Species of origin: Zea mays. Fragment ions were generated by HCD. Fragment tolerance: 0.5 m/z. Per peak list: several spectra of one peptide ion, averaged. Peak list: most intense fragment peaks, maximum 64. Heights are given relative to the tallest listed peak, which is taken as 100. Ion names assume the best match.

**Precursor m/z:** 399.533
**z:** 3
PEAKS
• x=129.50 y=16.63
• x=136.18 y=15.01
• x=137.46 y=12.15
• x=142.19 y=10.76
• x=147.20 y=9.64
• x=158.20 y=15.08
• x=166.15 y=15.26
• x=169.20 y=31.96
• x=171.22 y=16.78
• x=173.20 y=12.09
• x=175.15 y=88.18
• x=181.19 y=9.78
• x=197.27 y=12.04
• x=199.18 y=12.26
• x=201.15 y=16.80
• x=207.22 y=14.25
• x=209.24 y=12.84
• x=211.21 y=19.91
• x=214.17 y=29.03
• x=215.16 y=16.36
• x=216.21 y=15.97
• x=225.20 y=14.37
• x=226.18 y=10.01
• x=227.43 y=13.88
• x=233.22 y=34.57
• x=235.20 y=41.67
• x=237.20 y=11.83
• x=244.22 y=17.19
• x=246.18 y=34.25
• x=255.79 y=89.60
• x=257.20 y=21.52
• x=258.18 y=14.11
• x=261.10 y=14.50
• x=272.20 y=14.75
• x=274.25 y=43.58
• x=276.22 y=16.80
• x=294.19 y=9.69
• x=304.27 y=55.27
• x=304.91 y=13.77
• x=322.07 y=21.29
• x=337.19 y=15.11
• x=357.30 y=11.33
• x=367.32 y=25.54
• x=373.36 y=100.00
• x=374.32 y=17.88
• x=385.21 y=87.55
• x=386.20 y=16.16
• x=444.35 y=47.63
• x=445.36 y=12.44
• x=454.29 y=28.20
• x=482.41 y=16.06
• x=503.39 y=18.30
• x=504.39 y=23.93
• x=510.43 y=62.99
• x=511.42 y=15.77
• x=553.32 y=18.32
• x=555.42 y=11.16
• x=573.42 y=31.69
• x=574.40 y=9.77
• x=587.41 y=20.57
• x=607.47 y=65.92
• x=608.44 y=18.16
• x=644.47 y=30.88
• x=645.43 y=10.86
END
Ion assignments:
mz,ion
175.15,y1
274.25,y2
373.36,y3
444.35,y4
573.42,y5
644.47,y6
225.20,b2
385.21,b3
553.32,b5
158.20,y1-NH3
257.20,y2-NH3
374.32,y3 iso1
386.20,b3 iso1
445.36,y4 iso1
574.40,y5 iso1
645.43,y6 iso1
Leading candidate: HSC[Carbamidomethyl]PAAEAVVR
Reliability: 0.99
Monoisotopic mass: 1195.5768 Da
Matched intensity: 35%
Residues whose order the peaks leave open: H1-S2, P4-A5